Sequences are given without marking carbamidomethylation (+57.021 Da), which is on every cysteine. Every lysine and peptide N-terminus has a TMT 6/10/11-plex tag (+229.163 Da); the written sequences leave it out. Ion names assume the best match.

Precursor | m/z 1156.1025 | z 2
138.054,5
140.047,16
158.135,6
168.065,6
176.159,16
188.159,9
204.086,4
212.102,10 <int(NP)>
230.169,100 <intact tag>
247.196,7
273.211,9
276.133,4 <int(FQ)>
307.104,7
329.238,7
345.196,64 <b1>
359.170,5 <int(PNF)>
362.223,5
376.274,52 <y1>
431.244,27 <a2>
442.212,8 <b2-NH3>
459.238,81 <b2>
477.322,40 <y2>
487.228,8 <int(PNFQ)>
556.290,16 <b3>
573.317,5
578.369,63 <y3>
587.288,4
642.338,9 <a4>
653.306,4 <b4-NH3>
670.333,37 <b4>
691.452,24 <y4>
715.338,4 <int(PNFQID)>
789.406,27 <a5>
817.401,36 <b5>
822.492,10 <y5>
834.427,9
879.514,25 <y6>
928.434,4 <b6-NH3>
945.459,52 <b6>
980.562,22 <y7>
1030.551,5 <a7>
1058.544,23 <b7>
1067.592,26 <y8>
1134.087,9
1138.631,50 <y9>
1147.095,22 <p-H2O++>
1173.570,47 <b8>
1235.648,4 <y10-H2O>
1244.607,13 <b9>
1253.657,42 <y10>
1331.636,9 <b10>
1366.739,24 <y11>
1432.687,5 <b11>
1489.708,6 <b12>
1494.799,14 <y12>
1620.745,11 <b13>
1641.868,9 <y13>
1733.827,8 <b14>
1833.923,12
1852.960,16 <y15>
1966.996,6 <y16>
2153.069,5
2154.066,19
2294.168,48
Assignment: DNPNFQIDASTGMITTK 0.99
Modified residues: only the fixed ones
Elemental formula: C94[13C]8H165N23[15N]2O33S
Calculated mass: 2310.1931 Da
Intensity explained: 84%
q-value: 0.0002
Neutral mass: 2310.190 Da
Stretches of unproven order: none

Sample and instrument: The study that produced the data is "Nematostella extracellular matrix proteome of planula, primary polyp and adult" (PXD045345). organism=Nematostella vectensis. The study defines the extracellular matrix proteome (matrisome) of the sea anemone Nematostella vectensis and how it changes across life stages. Decellularized mesoglea from planula larvae (3 dpf), primary polyps (10 dpf) and adults was analysed in biological triplicates by TMT9plex quantitative proteomics with high pH fractionation. Recorded for this sample: material: decellularized mesoglea (extracellular matrix). Proteins were cut into peptides with trypsin. Tandem mass spectra were obtained on Q Exactive.